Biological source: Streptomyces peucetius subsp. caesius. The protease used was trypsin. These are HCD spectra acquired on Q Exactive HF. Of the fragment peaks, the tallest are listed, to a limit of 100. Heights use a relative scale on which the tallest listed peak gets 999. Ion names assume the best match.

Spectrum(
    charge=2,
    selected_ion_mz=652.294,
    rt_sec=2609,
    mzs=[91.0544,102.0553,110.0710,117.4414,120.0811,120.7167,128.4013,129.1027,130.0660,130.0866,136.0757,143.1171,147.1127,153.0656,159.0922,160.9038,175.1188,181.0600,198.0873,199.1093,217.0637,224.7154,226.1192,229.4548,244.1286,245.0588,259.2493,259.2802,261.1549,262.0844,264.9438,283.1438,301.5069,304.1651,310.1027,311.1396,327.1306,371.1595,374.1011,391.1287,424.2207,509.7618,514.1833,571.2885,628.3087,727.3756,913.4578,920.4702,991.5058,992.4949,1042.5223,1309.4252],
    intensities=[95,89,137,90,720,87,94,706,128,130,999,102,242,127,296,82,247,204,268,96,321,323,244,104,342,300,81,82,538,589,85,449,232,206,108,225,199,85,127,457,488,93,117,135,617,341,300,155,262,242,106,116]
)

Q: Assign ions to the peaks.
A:
ion	m/z
y1 +K	147.11
y2 +N	261.15
y3 +Y	424.22
y4 +F	571.29
y5 +G	628.31
y6 +V	727.38
y7 +W	913.46
b2 +M[Oxidation]N	262.08
b3 +E	391.13
y1-H2O	129.10
y1-NH3	130.09
y2-NH3	244.13
b2-CH4SO	198.09
b2-NH3	245.06
b3-CH4SO	327.13
b3-NH3	374.10
internal FY-CO	283.14
internal VGF	304.17
internal FY	311.14
imm(E)	102.06
imm(F)	120.08
imm(Y)	136.08
imm(W)	159.09

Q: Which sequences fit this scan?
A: M[Oxidation]NEWVGFYNK (confident, 99%)

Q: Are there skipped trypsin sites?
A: No missed cleavages.